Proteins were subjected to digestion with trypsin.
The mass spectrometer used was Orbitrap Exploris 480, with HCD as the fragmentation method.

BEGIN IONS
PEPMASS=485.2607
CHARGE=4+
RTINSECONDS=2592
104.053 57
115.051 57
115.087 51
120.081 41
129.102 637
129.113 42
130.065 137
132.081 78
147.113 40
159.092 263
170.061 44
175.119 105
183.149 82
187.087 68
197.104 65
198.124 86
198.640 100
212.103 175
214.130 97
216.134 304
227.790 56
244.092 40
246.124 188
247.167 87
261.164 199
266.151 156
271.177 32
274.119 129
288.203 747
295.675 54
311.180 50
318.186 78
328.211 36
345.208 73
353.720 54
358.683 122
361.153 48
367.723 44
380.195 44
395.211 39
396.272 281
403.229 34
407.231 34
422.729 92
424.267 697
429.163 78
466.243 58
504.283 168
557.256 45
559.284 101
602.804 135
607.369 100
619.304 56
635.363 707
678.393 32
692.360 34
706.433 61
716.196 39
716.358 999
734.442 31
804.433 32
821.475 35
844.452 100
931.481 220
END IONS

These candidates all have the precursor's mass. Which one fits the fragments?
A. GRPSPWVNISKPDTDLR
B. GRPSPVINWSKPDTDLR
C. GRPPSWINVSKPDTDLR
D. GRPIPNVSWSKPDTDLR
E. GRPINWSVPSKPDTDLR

D. b and y ions that find a matching peak: 13 for A, 15 for B, 13 for C, 22 for D and 14 for E.

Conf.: 0.99
Identified fragments: imm(R) at 129.11; imm(W) at 159.09; y1 at 175.12; b2-NH3 at 197.10; internal-SK-H2O at 198.12; internal-PN at 212.10; b2 at 214.13; internal-SK at 216.13; internal-SW-CO at 246.12; b5 2+ at 261.16; y2-NH3 at 271.18; internal-SW at 274.12; y2 at 288.20; b3 at 311.18; b6 2+ at 318.19; y6 2+ at 358.68; internal-SWS at 361.15; b7 2+ at 367.72; a4 at 396.27; y3 at 403.23; y7 2+ at 422.73; b4 at 424.27; internal-PDTD at 429.16; y8 2+ at 466.24; y4 at 504.28; y9 2+ at 559.28; y10 2+ at 602.80; a6 at 607.37; y5 at 619.30; b6 at 635.36; a7 at 706.43; y6 at 716.36; b7 at 734.44; b8-NH3 at 804.43; b8 at 821.48; y7 at 844.45; y8 at 931.48